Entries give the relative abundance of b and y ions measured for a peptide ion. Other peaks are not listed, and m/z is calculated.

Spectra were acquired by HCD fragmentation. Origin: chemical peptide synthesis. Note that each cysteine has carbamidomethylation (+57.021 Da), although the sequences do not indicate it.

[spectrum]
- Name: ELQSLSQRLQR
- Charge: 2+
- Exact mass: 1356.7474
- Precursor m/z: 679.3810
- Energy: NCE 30
# mass, abundance (%), Annotation
175.119, 86, y1+
243.134, 4, b2+
371.193, 6, b3+
416.262, 19, y3+
450.772, 7, y7++
458.225, 5, b4+
494.288, 8, y8++
558.318, 15, y9++
614.860, 100, y10++
942.500, 6, b8+
1183.643, 64, b10+

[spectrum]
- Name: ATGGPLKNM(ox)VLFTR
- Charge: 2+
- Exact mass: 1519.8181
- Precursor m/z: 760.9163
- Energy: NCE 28
# mass, abundance (%), Annotation
173.092, 5, b2+
175.119, 30, y1+
276.167, 24, y2+
287.135, 21, b4+
423.235, 37, y3+
497.272, 23, b6+
512.784, 7, y8++
536.319, 26, y4+
617.852, 87, y10++
625.367, 19, b7+
635.388, 19, y5+
646.363, 57, y11++
674.874, 100, y12++
725.398, 48, y13++
739.410, 40, b8+
896.466, 92, y7+
1024.561, 42, y8+
1098.598, 7, b11+
1234.698, 6, y10+

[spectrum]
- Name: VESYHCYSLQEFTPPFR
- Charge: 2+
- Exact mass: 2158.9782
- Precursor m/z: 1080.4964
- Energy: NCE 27
# mass, abundance (%), Annotation
175.119, 7, y1+
516.293, 100, y4+
616.273, 27, b5+
617.341, 7, y5+
776.303, 12, b6+
841.393, 67, y13++
893.452, 12, y7+
922.925, 9, y14++
939.367, 27, b7+
966.441, 45, y15++
1021.510, 10, y8+
1221.626, 22, y10+
1384.690, 34, y11+
1543.652, 10, b12+
1544.720, 50, y12+
1644.700, 27, b13+

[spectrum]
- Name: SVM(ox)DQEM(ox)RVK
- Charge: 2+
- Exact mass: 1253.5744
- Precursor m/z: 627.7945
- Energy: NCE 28
# mass, abundance (%), Annotation
147.113, 15, y1+
187.108, 32, b2+
334.143, 12, b3+
402.282, 8, y3+
403.713, 10, y6++
449.170, 18, b4+
505.208, 5, b8++
534.744, 100, y8++
549.318, 10, y4+
584.278, 19, y9++
678.360, 16, y5+
706.271, 8, b6+
806.419, 33, y6+
921.446, 36, y7+
1009.408, 6, b8+
1068.481, 34, y8+
1108.476, 15, b9+